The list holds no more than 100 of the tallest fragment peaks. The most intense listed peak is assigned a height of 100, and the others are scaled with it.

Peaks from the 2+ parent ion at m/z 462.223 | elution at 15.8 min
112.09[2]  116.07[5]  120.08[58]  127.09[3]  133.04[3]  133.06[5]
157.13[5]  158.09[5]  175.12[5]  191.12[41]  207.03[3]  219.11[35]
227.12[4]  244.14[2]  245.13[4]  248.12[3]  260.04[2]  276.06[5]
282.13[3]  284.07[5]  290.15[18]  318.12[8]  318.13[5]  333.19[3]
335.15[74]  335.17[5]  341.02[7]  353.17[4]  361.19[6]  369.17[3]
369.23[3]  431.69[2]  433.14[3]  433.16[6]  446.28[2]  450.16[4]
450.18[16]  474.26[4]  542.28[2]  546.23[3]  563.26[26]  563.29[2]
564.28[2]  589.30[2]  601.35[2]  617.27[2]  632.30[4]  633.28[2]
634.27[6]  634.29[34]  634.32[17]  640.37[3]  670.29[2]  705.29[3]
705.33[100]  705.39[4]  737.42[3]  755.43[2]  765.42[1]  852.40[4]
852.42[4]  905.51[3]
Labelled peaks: 705.33: y6, 335.15: y2, 120.08: F immonium, 191.12: a2, 219.11: b2, 634.29: y5, 563.26: y4, 290.15: b3, 450.18: y3, 318.12: y2-NH3, 433.16: y3-NH3, 361.19: b4, 175.12: y1, 276.06: int(DC(cam)), 158.09: y1-NH3, 353.17: y6++, 852.40: y7, 474.26: b5, 333.19: a4, 546.23: y4-NH3, 133.04: C(cam) immonium, 282.13: y4++, 617.27: y5-NH3, 112.09: R-NH3 immonium, 589.30: b6
Top candidate: AFAAIDC(cam)R (high, 99%)
PTMs: carbamidomethylation on C7; Molecular formula: C39H62N12O12S; Bonds covered: 7 of 7; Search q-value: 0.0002; Precursor neutral mass: 922.431 Da

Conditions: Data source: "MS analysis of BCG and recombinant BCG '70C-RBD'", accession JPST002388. Recorded for this sample: organism: Mycobacterium bovis BCG; medium: Sauton medium; extract: SDS-PAGE gel band, in-gel trypsin digest. Protease: trypsin. Instrument: TripleTOF 5600.